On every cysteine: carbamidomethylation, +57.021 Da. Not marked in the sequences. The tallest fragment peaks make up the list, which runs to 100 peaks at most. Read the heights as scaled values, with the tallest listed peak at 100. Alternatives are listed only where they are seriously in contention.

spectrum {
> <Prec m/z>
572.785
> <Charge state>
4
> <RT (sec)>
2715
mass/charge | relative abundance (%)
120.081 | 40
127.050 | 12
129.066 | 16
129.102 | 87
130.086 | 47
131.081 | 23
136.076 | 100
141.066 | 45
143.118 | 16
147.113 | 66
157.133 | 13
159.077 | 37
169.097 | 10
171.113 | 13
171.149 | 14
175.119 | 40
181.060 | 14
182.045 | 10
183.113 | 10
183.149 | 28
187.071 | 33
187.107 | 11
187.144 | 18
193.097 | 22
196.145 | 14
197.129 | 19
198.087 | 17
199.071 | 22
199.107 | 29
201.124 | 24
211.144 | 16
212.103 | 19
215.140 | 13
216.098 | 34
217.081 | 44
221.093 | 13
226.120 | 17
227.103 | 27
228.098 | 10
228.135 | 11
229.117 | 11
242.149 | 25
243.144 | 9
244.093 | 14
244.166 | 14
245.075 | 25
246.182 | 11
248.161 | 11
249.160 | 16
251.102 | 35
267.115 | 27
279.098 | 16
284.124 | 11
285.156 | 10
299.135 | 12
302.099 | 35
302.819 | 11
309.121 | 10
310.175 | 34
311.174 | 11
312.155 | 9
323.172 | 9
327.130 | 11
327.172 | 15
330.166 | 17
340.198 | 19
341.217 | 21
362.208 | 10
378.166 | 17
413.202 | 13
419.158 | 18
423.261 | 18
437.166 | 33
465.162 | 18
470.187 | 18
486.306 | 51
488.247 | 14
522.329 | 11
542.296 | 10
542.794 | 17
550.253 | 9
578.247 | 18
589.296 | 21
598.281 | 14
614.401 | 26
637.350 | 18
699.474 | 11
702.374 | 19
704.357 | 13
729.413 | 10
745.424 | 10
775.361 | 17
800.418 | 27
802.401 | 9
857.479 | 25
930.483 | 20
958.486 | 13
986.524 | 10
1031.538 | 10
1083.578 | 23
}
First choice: N[+0.9840]EGYLQSQLGNPEGADKPNKK [very likely]
Chemical formula: C97H154N28O36
Cleavages seen: 11 of 20
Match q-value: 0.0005
Measured neutral mass: 2287.111 Da
Residues the ladder does not order: N1-E2, Q6-N11, G14-A15, P18-K20
Labelled peaks: [(129.102, "y(1)-18"), (130.086, "y(1)-17"), (136.076, "Imm-Y"), (147.113, "y(1)"), (217.081, "a(2)"), (244.093, "internal GAD"), (245.075, "b(2)"), (284.124, "internal PEG"), (285.156, "internal LGN"), (302.099, "b(3)"), (340.198, "internal KPN"), (437.166, "a(4)"), (465.162, "b(4)"), (470.187, "internal PEGAD"), (486.306, "y(4)"), (542.296, "y(10)^2"), (550.253, "a(5)"), (578.247, "b(5)"), (598.281, "internal PEGADK"), (614.401, "y(5)"), (729.413, "y(6)"), (857.479, "y(8)"), (986.524, "y(9)"), (1083.578, "y(10)")]

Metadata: The study's record names Candida albicans and Proteus mirabilis HI4320. Sample details: strain: HI4320; medium: KBM cell culture medium; treatment: none (unconditioned medium); time: 5 h. The sample was digested using trypsin. Instrument of acquisition: Q Exactive HF.